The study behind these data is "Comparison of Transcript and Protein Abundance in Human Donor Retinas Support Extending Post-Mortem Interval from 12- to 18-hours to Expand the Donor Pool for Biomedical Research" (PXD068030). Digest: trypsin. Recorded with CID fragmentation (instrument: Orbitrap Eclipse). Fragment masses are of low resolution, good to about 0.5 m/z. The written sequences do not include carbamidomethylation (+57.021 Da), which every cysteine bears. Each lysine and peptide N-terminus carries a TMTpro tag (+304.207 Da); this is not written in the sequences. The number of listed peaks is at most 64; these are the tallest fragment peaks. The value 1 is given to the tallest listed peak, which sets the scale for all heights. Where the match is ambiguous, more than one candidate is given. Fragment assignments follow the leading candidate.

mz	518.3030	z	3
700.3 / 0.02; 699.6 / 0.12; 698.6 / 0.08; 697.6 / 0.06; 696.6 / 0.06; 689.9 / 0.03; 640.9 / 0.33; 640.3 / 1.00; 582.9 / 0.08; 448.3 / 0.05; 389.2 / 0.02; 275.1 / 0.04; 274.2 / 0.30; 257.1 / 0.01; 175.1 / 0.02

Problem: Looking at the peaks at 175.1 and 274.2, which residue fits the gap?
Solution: gap=99.1; residue=valine (V); residue mass=99.1

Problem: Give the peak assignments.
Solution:
y1 +R	175.1
y2 +V	274.2
y3 +D	389.2
b3^2 +SAK	448.3
b6^2 +PGD	582.9
b7^2 +D	640.3
b8^2 +V	689.9

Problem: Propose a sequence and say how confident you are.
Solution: {"SAKPGDDVR": "99%"}

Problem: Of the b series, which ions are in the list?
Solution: b3, b6, b7 and b8.

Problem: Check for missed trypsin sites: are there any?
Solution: None present.

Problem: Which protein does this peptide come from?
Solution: Succinyl-CoA:3-ketoacid coenzyme A transferase 1, mitochondrial (OXCT1, P55809), residues 294 to 302.

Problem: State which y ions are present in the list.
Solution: y1, y2 and y3.